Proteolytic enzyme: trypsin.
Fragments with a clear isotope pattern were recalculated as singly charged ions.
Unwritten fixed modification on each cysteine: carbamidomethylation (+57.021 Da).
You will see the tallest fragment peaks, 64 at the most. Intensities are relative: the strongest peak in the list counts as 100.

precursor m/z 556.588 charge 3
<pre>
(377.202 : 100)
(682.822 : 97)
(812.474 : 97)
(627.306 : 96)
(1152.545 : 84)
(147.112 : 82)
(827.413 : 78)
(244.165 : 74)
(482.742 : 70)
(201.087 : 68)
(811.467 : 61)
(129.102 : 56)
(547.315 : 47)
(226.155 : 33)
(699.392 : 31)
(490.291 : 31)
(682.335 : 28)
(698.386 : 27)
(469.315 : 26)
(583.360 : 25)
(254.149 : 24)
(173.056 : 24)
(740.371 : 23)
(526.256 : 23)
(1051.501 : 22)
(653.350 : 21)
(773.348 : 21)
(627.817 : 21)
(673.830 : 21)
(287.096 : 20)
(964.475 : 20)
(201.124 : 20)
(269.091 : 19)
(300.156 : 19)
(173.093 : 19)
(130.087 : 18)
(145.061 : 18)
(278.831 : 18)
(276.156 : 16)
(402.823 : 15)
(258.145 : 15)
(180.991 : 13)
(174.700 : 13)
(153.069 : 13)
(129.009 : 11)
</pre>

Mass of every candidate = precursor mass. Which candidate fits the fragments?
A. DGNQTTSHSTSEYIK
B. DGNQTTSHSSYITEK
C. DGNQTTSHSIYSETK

Best fit: B

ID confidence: 99%
Annotated peaks: y_1-H2O = 129.102; y_1-NH3 = 130.087; a_2 = 145.061; y_1 = 147.112; b_2 = 173.056; y_2-H2O = 258.145; b_3-H2O = 269.091; y_2 = 276.156; b_3 = 287.096; y_3 = 377.202; y_8++ = 482.742; y_4 = 490.291; y_9++ = 526.256; y_11++ = 627.306; y_5 = 653.350; y_12-H2O++ = 682.335; y_12-NH3++ = 682.822; y_6 = 740.371; y_7 = 827.413; y_8 = 964.475; y_9 = 1051.501; y_10 = 1152.545